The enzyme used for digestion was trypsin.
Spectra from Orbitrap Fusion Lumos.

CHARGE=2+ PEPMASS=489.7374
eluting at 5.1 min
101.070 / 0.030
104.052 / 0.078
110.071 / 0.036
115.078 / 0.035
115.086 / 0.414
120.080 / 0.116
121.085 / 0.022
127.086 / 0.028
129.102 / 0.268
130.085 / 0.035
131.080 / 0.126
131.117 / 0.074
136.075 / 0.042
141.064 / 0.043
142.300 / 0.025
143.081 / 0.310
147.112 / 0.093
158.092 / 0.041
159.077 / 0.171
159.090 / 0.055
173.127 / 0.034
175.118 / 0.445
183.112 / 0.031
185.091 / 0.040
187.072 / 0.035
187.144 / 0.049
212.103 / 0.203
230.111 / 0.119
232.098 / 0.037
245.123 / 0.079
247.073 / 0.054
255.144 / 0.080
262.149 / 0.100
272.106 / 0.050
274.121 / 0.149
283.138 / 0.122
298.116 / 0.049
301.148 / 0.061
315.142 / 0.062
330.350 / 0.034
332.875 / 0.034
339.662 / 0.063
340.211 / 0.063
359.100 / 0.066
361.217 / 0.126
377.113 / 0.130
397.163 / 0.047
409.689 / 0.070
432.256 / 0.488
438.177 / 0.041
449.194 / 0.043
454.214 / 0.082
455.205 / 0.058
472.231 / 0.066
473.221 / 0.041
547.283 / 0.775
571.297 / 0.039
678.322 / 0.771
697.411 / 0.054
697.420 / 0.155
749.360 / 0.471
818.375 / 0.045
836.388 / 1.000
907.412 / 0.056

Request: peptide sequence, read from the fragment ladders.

The 2+ precursor ion, m/z 489.7374, has neutral mass 977.460 Da.

y series, C-terminal end first, starting from the mass of water plus a proton (19.018):
y1 175.118: +156.100 = R
y2 262.149: +87.031 = S
y3 361.217: +99.068 = V
y4 432.256: +71.039 = A
y5 547.283: +115.027 = D
y6 678.322: +131.039 = M
y7 749.360: +71.038 = A
y8 836.388: +87.028 = S
y9 907.412: +71.024 = A
Gap from the last y ion to MH+: 71.06 = A

b ions read from the N-terminal end; the starting point is a proton (1.007):
b2 143.081: +142.074 = a gap consistent with A + A
b3 230.111: +87.030 = S
b4 301.148: +71.037 = A

The peptide assignment is AASAMDAVSR, for which the calculated mass is 977.460 Da.

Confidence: 0.99
Labelled peaks: Imm-M at 104.052; a2 at 115.086; internal-AS-CO at 131.080; internal-AS-H2O at 141.064; b2 at 143.081; y1-NH3 at 158.092; internal-AS at 159.077; y1 at 175.118; internal-DA at 187.072; b3-H2O at 212.103; b3 at 230.111; y2-NH3 at 245.123; internal-MD at 247.073; y2 at 262.149; b4-H2O at 283.138; b4 at 301.148; y6(2+) at 339.662; y3 at 361.217; y8-H2O(2+) at 409.689; y4 at 432.256; y9(2+) at 454.214; y5 at 547.283; y6 at 678.322; y7 at 749.360; y8-H2O at 818.375; y8 at 836.388; y9 at 907.412